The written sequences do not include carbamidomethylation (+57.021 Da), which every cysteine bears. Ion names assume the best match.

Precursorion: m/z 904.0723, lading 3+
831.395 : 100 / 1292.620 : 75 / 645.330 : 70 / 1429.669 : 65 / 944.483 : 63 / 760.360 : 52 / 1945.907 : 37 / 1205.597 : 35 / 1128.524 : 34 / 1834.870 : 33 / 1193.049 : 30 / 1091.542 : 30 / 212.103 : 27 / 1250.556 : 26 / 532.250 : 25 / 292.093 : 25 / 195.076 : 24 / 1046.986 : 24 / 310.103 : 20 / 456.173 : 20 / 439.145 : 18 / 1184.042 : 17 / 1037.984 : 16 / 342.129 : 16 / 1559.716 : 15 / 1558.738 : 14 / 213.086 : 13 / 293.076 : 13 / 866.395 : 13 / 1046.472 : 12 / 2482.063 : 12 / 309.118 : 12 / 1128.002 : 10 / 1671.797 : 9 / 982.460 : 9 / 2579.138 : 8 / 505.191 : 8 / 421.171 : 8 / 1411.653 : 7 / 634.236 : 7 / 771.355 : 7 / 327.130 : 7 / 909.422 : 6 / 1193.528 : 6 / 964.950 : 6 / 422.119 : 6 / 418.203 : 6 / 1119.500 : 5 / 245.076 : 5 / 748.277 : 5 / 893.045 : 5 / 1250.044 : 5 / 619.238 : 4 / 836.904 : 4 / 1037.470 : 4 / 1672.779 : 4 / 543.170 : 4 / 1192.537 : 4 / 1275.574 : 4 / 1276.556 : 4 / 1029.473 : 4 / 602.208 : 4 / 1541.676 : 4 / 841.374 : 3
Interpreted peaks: 418.203 y3 +NER, 532.250 y4 +N, 645.330 y5 +I, 760.360 y6 +D, 831.395 y7 +A, 944.483 y8 +L, 1091.542 y9 +F, 1205.597 y10 +N, 1292.620 y11 +S, 1429.669 y12 +H, 1558.738 y13 +E, 1671.797 y14 +L, 1834.870 y15 +Y, 1046.472 y17++ +EQ, 1128.002 y18++ +Y, 1192.537 y19++ +E, 1250.044 y20++ +D, 212.103 b2 +NP, 327.130 b3 +D, 456.173 b4 +E, 619.238 b5 +Y, 748.277 b6 +E, 1275.574 y11-NH3, 1411.653 y12-H2O, 1541.676 y13-NH3, 771.355 y13-NH3++, 909.422 y15-NH3++, 1945.907 y16-NH3, 1037.470 y17-H2O++, 1037.984 y17-NH3++, 1119.500 y18-NH3++, 1184.042 y19-NH3++, 2482.063 y20-NH3, 2579.138 y21-NH3, 195.076 b2-NH3, 309.118 b3-H2O, 310.103 b3-NH3, 439.145 b4-NH3, 602.208 b5-NH3, 213.086 int PD, 245.076 int DE, 342.129 int PDE, 421.171 int YEQ, 505.191 int PDEY, 634.236 int PDEYE
Candidate sequences:
  NPDEYEQYLEHSNFLADINNER - 99%
Chemical formula: C117H168N32O43 | Explained intensity: 80% | Backbone bonds with an ion: 18 of 21 | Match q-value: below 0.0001 | Stretches of unproven order: N1-P2, N20-R22

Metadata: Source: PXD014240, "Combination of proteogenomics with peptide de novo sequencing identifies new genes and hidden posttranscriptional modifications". The sample under study is from Sordaria macrospora. Sample details: strain: R19027 (wild type); genotype: wild type; genome: PRJNA391581; material: mycelium; time: 7 days; medium: BMM liquid medium; method: trypsin digestion, pH 8. The protease used was trypsin.